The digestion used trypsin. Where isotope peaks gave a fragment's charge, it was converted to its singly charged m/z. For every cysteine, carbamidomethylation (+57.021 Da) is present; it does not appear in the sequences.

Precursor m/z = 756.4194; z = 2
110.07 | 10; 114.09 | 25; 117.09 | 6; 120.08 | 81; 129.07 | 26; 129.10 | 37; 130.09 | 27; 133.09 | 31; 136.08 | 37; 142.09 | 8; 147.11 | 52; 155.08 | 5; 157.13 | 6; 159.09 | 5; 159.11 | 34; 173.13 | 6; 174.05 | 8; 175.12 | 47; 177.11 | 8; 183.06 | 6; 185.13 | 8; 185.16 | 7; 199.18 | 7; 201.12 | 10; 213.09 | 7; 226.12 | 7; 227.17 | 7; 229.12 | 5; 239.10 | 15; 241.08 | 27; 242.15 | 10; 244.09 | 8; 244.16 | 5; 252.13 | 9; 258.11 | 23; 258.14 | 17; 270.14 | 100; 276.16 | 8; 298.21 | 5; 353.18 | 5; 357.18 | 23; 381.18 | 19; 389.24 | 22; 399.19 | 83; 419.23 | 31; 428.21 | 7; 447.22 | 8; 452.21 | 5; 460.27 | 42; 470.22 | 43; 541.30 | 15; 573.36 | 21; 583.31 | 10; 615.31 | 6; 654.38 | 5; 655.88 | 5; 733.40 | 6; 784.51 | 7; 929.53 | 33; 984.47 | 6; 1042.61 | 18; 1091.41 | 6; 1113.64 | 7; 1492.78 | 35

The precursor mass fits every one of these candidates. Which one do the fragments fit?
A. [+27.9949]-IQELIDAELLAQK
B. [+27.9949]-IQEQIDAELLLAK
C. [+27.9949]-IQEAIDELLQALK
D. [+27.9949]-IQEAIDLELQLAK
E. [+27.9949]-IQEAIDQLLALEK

Pick E, [+27.9949]-IQEAIDQLLALEK. Match counts for b and y ions: 5 for A, 5 for B, 9 for C, 9 for D and 13 for E.

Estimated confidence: high, 90%
Fragment assignments: 114.09 a(1), 129.10 y(1)-18, 130.09 y(1)-17, 142.09 b(1), 147.11 y(1), 157.13 AI-28 internal, 185.13 AI internal, 199.18 LL-28 internal, 201.12 ID-28 internal, 227.17 LL internal, 229.12 ID internal, 242.15 a(2), 244.09 DQ internal, 252.13 b(2)-18, 258.11 QE internal, 258.14 y(2)-18, 270.14 b(2), 276.16 y(2), 298.21 LLA internal, 357.18 IDQ internal, 381.18 b(3)-18, 389.24 y(3), 399.19 b(3), 428.21 AIDQ internal, 452.21 b(4)-18, 460.27 y(4), 470.22 b(4), 573.36 y(5), 583.31 b(5), 929.53 y(8), 1042.61 y(9), 1113.64 y(10)